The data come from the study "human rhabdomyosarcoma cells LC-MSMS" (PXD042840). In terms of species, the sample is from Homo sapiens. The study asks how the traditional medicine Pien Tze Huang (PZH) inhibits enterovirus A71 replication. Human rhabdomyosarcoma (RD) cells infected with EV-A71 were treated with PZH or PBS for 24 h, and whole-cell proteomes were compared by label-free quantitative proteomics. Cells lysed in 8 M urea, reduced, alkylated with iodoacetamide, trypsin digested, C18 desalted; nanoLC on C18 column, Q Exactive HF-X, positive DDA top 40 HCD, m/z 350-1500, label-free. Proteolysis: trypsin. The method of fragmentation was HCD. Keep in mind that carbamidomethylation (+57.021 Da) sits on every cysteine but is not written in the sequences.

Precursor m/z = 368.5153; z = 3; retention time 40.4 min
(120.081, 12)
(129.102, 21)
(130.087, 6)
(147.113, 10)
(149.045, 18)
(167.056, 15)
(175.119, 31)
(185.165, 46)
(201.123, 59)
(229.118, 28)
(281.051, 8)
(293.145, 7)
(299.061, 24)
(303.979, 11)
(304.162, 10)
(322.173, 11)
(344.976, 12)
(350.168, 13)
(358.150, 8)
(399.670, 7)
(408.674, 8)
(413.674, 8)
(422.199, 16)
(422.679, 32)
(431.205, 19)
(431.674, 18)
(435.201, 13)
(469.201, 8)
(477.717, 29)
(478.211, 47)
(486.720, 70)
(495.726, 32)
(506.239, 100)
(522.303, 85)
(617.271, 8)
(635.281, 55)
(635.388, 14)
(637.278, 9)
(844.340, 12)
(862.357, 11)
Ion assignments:
147.113 → y(1)
844.340 → b(7)
129.102 → y(1)-H2O
130.087 → y(1)-NH3
120.081 → immonium F
ID: YAMMFAELK (prob. 90%)
Modified residues: none; Monoisotopic mass: 1102.5191 Da; Share of listed intensity explained: 6%; Cleavages seen: 2 of 8; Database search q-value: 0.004; Protein match: E3 ubiquitin-protein ligase HUWE1 (HUWE1, Q7Z6Z7); Location: 1791-1799; Residues whose order the peaks leave open: Y1-E7